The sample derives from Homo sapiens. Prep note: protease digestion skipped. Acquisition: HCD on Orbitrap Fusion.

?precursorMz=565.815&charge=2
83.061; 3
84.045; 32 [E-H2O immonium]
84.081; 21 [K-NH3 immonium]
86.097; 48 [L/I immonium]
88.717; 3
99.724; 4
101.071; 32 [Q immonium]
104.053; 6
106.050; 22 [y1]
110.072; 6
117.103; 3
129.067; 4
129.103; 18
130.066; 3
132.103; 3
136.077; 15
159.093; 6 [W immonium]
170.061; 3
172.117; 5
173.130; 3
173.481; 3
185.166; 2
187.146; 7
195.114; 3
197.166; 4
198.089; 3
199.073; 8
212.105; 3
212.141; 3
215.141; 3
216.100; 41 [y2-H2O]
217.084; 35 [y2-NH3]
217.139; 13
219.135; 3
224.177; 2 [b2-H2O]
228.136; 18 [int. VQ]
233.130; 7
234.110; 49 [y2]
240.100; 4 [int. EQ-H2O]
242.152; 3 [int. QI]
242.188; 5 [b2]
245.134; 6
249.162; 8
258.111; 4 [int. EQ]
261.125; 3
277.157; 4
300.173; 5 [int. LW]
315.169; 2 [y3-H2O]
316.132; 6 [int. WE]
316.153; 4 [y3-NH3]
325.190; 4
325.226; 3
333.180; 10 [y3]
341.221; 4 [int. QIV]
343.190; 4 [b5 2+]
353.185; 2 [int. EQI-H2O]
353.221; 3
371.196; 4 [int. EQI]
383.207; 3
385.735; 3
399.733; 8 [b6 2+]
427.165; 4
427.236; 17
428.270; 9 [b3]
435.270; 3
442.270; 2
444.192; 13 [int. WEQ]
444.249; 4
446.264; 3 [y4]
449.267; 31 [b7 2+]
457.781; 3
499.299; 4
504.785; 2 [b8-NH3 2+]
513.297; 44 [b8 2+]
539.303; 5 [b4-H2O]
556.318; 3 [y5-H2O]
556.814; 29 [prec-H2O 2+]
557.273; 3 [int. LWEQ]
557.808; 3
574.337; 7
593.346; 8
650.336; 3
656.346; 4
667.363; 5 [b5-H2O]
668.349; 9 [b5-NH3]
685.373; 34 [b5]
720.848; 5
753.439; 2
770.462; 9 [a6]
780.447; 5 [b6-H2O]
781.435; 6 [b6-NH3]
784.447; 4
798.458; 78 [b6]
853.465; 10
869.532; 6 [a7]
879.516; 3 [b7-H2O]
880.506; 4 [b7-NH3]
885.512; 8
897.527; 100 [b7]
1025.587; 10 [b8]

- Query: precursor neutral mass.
  1129.615 Da, from (m/z − 1.00728) × 2.

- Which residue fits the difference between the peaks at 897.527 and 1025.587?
  Here the gap is 128.060, a match for glutamine (Q) with its residue mass of 128.059.

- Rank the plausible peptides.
  KLWEQIVQS
Chance of being right: 0.99

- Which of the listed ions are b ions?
  b2, b3, b5, b6, b7 and b8.

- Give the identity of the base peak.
  Ion: b7. m/z: 897.527. Corresponds to the first 7 residues (KLWEQIV), charge 1+.